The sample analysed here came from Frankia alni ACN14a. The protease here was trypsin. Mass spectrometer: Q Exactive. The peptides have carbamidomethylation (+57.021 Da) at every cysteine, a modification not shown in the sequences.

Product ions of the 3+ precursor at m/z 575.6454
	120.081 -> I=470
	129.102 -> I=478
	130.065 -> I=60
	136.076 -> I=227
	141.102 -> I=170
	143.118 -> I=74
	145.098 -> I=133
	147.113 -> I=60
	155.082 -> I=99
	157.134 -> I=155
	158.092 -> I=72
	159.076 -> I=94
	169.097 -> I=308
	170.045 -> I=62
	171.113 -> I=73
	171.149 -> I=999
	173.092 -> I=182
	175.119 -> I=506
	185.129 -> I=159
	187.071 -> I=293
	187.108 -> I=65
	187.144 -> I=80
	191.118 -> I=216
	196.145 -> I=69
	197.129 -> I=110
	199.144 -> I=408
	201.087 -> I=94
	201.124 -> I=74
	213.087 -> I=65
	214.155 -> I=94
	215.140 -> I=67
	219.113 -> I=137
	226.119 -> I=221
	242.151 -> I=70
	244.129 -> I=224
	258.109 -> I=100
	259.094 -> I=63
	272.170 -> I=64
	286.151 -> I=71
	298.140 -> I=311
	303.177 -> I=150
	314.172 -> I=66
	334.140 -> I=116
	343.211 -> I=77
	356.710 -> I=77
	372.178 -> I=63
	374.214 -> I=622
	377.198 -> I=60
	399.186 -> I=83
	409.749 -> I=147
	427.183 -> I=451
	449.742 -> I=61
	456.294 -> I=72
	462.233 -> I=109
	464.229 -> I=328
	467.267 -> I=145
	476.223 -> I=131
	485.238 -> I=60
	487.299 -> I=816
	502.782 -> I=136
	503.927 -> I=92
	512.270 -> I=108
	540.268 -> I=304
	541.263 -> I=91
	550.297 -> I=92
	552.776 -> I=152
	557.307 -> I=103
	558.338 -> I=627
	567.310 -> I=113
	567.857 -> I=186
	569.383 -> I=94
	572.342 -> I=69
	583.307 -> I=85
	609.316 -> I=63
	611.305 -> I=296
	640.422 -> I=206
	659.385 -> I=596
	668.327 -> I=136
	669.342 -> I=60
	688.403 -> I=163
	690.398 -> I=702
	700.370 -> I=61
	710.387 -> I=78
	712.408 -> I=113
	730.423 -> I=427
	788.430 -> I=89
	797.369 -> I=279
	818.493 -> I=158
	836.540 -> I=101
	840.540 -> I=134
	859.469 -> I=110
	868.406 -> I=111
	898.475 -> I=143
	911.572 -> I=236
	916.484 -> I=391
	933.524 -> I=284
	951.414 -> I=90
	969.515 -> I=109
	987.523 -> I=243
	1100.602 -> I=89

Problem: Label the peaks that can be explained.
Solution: y1-17 at 158.092, a2 at 171.149, y1 at 175.119, b2 at 199.144, int ATA-18 at 226.119, int LAG at 242.151, int ATA at 244.129, int AGE at 258.109, y2-17 at 286.151, int PAE at 298.140, y2 at 303.177, int ELA at 314.172, y7-18^2 at 356.710, int EEL at 372.178, y3 at 374.214, int PAEE at 427.183, y9-18^2 at 449.742, y4 at 487.299, int PAEEL at 540.268, y5 at 558.338, int PAEELA at 611.305, y6 at 659.385, y7-18 at 712.408, y7 at 730.423, y8 at 859.469, y9-18 at 898.475, y9 at 916.484, y10-18 at 969.515, y10 at 987.523, y11 at 1100.602

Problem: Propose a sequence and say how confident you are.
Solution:
* VVPAEELAGEATALAQR 0.99

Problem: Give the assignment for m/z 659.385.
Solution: m/z 659.385 is identified as y6, representing the last 6 residues (TALAQR), charge 1+.